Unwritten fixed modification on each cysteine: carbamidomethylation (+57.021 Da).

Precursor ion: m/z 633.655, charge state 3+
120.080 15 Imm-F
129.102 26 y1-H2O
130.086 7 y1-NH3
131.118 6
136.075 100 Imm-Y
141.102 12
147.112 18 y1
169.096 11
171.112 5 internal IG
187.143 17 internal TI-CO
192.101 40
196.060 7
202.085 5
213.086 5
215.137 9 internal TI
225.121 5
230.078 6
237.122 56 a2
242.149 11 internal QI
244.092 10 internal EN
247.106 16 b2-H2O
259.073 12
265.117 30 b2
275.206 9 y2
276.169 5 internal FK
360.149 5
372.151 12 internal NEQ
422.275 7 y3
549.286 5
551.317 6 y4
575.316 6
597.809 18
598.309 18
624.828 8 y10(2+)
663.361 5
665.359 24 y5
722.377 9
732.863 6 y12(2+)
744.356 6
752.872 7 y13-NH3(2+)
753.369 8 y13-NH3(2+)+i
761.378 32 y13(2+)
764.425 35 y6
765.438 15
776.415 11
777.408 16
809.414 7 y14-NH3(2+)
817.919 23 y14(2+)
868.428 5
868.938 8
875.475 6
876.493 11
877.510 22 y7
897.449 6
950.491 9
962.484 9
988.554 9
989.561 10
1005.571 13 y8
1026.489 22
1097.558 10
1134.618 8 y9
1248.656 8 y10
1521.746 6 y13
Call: YTIGSENEQIVNEFKK [0.99]
Modifications: none
Monoisotopic mass: 1897.9422 Da
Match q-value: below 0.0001
Residues the ladder does not order: Y1-T2, S5-E6

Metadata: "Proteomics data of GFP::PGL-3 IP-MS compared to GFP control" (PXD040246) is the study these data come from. Biological source: Caenorhabditis elegans. Sample conditions: material: embryos; treatment: heat stress (26 °C); extract: GFP-Trap immunoprecipitation. The proteins had been digested by trypsin. Which instrument and fragmentation? Orbitrap Exploris 480 and HCD.